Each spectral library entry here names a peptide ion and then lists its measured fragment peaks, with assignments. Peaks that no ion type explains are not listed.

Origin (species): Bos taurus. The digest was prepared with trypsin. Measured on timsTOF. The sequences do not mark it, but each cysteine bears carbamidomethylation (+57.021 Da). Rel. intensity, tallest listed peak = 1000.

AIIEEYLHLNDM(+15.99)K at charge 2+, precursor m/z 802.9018
294.148   122 "y2";
523.212   192 "y4";
556.301   333 "b5";
590.310   154 "b10-NH3++";
636.298   479 "y5";
645.296   164 "y10-H2O++";
709.356   277 "y6-CH4SO";
773.358   668 "y6";
832.439   195 "b7";
886.455   506 "y7";
1049.503   254 "y8";
1082.595   137 "b9";
1307.580   222 "y10";
1420.682   1000 "y11"
Estimated confidence: 0.99

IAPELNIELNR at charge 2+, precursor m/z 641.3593
402.243   323 "y3";
427.253   156 "y7-H2O++";
531.287   630 "y4";
549.297   1000 "y9++";
584.817   265 "y10++";
621.318   193 "b6-NH3";
632.362   274 "precursor-H2O++";
758.422   212 "y6";
871.505   305 "y7";
1000.529   500 "y8";
1097.591   386 "y9"
Estimated confidence: 0.99

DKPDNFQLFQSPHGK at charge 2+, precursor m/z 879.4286
438.244   36 "y4";
525.279   12 "y5";
653.337   14 "y6";
717.329   25 "b6";
806.388   14 "b14++";
821.918   21 "y14++";
870.915   66 "precursor-NH3++";
913.479   11 "y8";
1188.609   17 "y10";
1233.591   11 "b10";
1514.731   174 "y13";
1757.854   1000 "precursor"
Estimated confidence: 0.99